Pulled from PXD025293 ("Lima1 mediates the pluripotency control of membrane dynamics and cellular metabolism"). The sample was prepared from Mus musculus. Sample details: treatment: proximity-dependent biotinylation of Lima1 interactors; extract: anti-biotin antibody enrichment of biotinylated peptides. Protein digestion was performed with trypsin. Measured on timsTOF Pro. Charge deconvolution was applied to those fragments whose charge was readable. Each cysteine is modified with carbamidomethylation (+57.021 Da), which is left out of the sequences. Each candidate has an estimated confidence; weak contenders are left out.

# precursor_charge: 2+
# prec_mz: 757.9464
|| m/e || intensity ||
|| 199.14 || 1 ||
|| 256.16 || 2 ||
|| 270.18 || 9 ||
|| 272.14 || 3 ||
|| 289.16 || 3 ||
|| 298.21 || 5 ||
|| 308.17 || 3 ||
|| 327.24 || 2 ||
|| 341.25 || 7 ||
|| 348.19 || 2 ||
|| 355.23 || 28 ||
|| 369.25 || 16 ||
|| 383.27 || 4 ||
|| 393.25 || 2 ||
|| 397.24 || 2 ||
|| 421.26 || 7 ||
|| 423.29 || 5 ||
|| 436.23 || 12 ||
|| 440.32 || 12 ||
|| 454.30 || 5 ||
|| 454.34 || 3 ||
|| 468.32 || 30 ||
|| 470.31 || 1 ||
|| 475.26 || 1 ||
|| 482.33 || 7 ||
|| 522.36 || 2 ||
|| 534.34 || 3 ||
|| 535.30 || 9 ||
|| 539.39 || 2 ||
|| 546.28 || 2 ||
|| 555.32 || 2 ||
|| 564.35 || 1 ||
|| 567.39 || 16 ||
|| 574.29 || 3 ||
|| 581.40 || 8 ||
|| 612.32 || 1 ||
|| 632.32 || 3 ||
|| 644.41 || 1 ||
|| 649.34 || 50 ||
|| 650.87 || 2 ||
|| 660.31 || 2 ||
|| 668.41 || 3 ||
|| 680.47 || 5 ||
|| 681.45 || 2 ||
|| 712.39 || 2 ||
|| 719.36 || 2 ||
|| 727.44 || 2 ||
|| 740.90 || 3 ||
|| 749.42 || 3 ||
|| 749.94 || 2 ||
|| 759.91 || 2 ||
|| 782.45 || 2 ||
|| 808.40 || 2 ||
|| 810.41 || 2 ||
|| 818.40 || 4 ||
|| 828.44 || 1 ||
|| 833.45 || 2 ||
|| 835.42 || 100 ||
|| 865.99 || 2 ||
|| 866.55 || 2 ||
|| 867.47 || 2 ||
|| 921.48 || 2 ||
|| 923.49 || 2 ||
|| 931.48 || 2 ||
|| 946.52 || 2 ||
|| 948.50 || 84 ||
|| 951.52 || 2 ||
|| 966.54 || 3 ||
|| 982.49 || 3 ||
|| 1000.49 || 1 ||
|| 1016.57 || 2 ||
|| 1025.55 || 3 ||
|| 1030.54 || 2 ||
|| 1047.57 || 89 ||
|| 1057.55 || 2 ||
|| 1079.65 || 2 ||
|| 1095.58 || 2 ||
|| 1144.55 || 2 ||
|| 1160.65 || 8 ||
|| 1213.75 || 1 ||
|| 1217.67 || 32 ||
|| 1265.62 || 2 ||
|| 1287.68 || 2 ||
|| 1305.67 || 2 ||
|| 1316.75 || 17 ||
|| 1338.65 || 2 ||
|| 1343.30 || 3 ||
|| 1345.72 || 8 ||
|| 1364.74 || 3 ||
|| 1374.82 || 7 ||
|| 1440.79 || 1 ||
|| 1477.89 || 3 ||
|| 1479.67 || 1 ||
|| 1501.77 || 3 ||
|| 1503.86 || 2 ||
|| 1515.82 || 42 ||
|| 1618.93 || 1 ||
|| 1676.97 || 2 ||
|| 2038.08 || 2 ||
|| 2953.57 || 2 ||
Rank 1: VVVGIVLWNVFNR (confidence 0.99)
Modifications: none
Monoisotopic mass: 1513.8769 Da
Matched intensity: 71%
Measured neutral mass: 1513.878 Da
Assigned peaks: y2+ at 289.16, y3+ at 436.23, y4+ at 535.30, y5+ at 649.34, y6+ at 835.42, y7+ at 948.50, y8+ at 1047.57, y9+ at 1160.65, y10+ at 1217.67, y11+ at 1316.75, b2+ at 199.14, b3+ at 298.21, b4+ at 355.23, b5+ at 468.32, b6+ at 567.39, b7+ at 680.47, b8+ at 866.55, b10+ at 1079.65, y2-NH3+ at 272.14, y5-NH3+ at 632.32, y7-NH3+ at 931.48, y8-NH3+ at 1030.54, a4+ at 327.24, a5+ at 440.32, a6+ at 539.39, precursor-NH3++ at 749.42, int VVG at 256.16, int VGI at 270.18, int VVGI at 369.25, int GIVL at 383.27